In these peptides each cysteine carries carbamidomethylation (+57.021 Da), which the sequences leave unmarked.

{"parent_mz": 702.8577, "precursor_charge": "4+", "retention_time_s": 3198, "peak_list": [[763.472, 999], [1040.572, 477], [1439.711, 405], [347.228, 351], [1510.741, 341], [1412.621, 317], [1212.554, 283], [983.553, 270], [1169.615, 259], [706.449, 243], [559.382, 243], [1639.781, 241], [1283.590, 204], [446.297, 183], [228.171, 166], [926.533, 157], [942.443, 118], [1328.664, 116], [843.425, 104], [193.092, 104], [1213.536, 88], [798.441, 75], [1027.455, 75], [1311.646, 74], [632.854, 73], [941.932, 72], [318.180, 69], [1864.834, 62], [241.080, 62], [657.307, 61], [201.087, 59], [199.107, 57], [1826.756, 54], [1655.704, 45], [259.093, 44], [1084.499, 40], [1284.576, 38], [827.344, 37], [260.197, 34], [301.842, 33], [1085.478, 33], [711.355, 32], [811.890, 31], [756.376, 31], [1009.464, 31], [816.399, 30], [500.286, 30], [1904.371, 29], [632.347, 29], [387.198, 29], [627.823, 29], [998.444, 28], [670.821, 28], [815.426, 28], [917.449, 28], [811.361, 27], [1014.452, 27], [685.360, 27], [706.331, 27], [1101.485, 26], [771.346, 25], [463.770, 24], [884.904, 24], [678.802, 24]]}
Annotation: 199.107 is PT internal; 201.087 is AE internal; 228.171 is b_2; 241.080 is EE-H2O internal; 259.093 is EE internal; 260.197 is y_2; 318.180 is GFL internal; 347.228 is y_3; 446.297 is y_4; 463.770 is y_8²⁺; 559.382 is y_5; 627.823 is b_12²⁺; 685.360 is y_13²⁺; 706.449 is y_6; 711.355 is b_14-H2O²⁺; 763.472 is y_7; 811.890 is b_16-NH3²⁺; 884.904 is b_17²⁺; 917.449 is b_9; 926.533 is y_8; 941.932 is b_19²⁺; 983.553 is y_9; 1014.452 is b_20-H2O²⁺; 1040.572 is y_10; 1169.615 is y_11; 1311.646 is b_13; 1439.711 is b_14; 1510.741 is b_15; 1639.781 is b_16; 1864.834 is b_19-H2O
Candidates, best first:
- VKPTSTSTDHSLGQAEEGGYGFLVSIK (almost certain)
Formula: C123H194N32O43 | Precursor mass error: +1.4 ppm | Bonds covered: 16 of 26 | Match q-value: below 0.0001 | Source protein: Cystathionine gamma-synthase (SMACR_09398, A0A8S8ZEG7) | Taxon: Sordaria macrospora

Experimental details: Taxonomy: Sordaria macrospora. Conditions of this sample: strain: R19027 (wild type); genotype: wild type; genome: PRJNA391581; material: mycelium; time: 7 days; medium: BMM liquid medium; method: trypsin digestion, pH 8. The sample was digested using trypsin.